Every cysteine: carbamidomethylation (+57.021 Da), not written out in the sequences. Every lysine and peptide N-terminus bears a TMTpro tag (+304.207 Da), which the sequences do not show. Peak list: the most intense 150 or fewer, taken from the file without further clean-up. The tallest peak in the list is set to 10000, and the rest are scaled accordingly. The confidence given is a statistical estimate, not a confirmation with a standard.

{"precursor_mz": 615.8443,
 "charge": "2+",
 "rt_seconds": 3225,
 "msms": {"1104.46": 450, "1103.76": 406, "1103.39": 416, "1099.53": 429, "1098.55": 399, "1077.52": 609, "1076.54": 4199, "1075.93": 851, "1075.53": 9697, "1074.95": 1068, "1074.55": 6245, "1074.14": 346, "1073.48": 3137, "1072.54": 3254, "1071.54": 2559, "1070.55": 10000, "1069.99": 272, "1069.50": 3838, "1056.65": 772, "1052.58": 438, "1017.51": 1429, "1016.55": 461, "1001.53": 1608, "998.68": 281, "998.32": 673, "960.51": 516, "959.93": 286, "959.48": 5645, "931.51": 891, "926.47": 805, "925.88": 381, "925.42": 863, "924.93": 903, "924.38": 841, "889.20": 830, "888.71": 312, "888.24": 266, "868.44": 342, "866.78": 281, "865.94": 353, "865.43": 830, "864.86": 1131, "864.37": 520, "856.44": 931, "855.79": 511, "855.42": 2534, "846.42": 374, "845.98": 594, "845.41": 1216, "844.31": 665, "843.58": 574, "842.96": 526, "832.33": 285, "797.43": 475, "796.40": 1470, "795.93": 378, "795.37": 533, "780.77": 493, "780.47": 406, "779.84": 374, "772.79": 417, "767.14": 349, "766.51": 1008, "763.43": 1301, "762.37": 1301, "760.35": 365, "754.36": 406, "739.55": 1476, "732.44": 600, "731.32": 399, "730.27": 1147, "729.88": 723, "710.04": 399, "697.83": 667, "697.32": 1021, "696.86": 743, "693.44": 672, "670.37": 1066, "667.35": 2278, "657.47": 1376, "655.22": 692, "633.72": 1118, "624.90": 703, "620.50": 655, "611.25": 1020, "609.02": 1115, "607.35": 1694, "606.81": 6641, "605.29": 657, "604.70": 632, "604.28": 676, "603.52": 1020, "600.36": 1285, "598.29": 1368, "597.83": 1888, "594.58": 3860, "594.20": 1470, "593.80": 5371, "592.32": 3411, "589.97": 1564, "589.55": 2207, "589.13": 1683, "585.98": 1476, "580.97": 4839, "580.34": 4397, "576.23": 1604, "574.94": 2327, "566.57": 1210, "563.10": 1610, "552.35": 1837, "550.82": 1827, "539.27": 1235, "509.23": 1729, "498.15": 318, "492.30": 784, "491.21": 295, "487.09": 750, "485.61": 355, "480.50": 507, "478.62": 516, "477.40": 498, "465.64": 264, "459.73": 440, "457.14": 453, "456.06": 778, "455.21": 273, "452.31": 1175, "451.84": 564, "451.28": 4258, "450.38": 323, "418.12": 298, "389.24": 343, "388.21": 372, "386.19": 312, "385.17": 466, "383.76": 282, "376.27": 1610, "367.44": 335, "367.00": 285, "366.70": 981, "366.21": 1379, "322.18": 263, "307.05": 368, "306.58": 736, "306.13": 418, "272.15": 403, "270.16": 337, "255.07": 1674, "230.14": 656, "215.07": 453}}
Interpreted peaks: y(2) +PR at 272.15, y(4) +GY at 492.30, y(6) +VY at 754.36, y(7) +T at 855.42, b(1) +A at 376.27, b(2) +T at 477.40, b(3) +V at 576.23, b(4) +Y at 739.55, b(5) +G at 796.40, b(6) +Y at 959.48, b(7) +P at 1056.65, y(2)-NH3 at 255.07, p-H2O^2 at 606.81, b(5) 13C at 797.43
Top hit: ATVYGYPR
Conf.: 90%
Mods: only the fixed ones
Chemical formula: C51[13C]7H88N12[15N]2O15
Calculated mass: 1229.6729 Da
Mass error: +0.9 ppm
Intensity explained: 14%
Cleavages seen: 7 of 7
Protein: 5-methyltetrahydropteroyltriglutamate--homocysteine methyltransferase (metE, A0A291QLD3)
Protein's organism: Streptomyces formicae
Observed mass: 1229.674 Da
Stretches of unproven order: none

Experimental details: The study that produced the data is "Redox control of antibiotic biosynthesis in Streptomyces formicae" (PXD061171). The material is from Streptomyces formicae. Protease used: trypsin. Instrument: Orbitrap Eclipse (fragmentation by CID). MS2 resolution: low (0.5 m/z tolerance).